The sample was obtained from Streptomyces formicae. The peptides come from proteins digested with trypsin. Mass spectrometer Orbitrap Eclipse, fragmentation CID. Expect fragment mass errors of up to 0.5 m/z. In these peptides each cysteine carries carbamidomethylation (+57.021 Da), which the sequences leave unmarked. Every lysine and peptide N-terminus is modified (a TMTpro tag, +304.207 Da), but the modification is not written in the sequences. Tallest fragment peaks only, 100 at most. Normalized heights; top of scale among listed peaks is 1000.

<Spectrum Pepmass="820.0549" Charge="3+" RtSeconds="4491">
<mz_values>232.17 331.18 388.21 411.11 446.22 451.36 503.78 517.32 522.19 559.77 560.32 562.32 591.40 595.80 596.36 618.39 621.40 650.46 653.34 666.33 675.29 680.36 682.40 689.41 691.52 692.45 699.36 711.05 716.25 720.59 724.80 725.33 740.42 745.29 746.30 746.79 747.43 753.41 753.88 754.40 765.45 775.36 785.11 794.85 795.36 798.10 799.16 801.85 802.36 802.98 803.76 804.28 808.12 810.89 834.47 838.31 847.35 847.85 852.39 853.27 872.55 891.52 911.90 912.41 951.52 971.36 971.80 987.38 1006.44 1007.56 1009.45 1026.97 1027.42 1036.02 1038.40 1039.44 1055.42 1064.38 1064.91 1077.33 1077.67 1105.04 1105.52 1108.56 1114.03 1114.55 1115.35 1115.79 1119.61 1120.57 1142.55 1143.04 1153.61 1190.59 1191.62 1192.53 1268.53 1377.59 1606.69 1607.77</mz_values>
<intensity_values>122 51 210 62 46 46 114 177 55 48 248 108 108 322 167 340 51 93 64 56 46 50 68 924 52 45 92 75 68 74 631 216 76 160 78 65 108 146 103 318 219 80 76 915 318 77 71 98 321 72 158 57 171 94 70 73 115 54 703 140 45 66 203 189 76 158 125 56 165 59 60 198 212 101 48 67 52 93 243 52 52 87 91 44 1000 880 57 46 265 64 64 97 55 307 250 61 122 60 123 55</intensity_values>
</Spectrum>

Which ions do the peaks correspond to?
{"232.17": "y2 +GR", "331.18": "y3 +V", "388.21": "y4 +G", "517.32": "y5 +E", "618.39": "y6 +T", "765.45": "y7 +F", "852.39": "y8 +S", "951.52": "y9 +V", "1153.61": "y11 +DS", "1268.53": "y12 +D", "562.32": "b3 +DAA", "691.52": "b4 +E", "891.52": "b6 +EA", "1006.44": "b7 +D", "503.78": "b7 2+", "1119.61": "b8 +L", "560.32": "b8 2+", "1190.59": "b9 +A", "595.80": "b9 2+", "653.34": "b10 2+ +D", "711.05": "b11 2+ +D", "754.40": "b12 2+ +S", "1606.69": "b13 +V", "803.76": "b13 2+", "847.35": "b14 2+ +S", "971.36": "b16 2+ +FT", "1036.02": "b17 2+ +E", "1064.91": "b18 2+ +G", "1114.03": "b19 2+ +V", "1142.55": "b20 2+ +G", "747.43": "y7-H2O", "834.47": "y8-H2O", "775.36": "y15-H2O 2+", "810.89": "y16-H2O 2+", "802.36": "b5-H2O", "745.29": "b12-H2O 2+", "794.85": "b13-H2O 2+", "911.90": "b15-H2O 2+", "1026.97": "b17-H2O 2+", "1105.04": "b19-H2O 2+", "853.27": "y8 isotope", "1007.56": "b7 isotope", "1120.57": "b8 isotope", "1191.62": "b9 isotope", "1607.77": "b13 isotope"}

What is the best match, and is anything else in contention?
DAAEEADLADDSVSFTEGVGR
Confidence: 99%

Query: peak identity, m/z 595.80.
Peak at m/z 595.80, assigned b9 2+: the first 9 residues (DAAEEADLA), charge 2+.